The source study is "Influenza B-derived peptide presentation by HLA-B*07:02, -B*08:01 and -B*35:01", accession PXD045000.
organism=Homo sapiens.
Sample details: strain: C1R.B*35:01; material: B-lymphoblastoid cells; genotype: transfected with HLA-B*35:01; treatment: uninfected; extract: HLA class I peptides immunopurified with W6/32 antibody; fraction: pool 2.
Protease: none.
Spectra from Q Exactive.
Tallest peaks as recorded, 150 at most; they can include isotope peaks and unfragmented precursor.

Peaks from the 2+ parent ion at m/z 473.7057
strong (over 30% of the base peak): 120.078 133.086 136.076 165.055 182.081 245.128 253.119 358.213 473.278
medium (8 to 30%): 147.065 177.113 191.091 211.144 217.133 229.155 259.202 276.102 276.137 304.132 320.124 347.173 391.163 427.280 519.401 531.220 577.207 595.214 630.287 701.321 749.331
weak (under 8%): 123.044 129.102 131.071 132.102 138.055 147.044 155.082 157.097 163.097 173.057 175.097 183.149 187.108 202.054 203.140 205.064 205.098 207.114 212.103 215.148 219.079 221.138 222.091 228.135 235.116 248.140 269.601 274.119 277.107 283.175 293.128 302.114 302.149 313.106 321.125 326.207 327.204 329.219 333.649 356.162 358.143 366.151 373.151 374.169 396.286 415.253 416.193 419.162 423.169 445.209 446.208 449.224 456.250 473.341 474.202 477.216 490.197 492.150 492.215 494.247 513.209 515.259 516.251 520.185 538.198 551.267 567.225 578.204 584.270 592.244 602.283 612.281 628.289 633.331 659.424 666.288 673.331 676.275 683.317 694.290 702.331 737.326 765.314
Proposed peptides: {"DGFAM[Oxidation]GVAY": 0.99}
PTMs: oxidation on M5
Formula: C42H59N9O14S
Calculated mass: 945.3902 Da
Backbone bonds with an ion: 7 of 8
Taxon: Homo sapiens
Residues whose order the peaks leave open: D1-G2
Fragment assignments:
y(1)	182.08
immonium Y	136.08
y(2)	253.12
immonium F	120.08
b(6)-CH4SO	531.22
b(7)-CH4SO	630.29
internal GFA	276.14
b(3)	320.12
b(6)	595.21
internal M[Oxidation]GV	304.13
b(4)	391.16
b(6)-H2O	577.21
internal AM[Oxidation]G	276.10
internal GFAM[Oxidation]	423.17
a(7)	666.29
b(5)-CH4SO	474.20
b(7)	694.29
b(7)-H2O	676.28
b(5)	538.20
a(8)	737.33
b(5)-H2O	520.19
internal FAM[Oxidation]	366.15
a(6)	567.23
b(3)-H2O	302.11
b(2)	173.06
b(4)-H2O	373.15
internal GVA	228.14
b(8)	765.31
b(3) isotope	321.13
internal AM[Oxidation]G isotope	277.11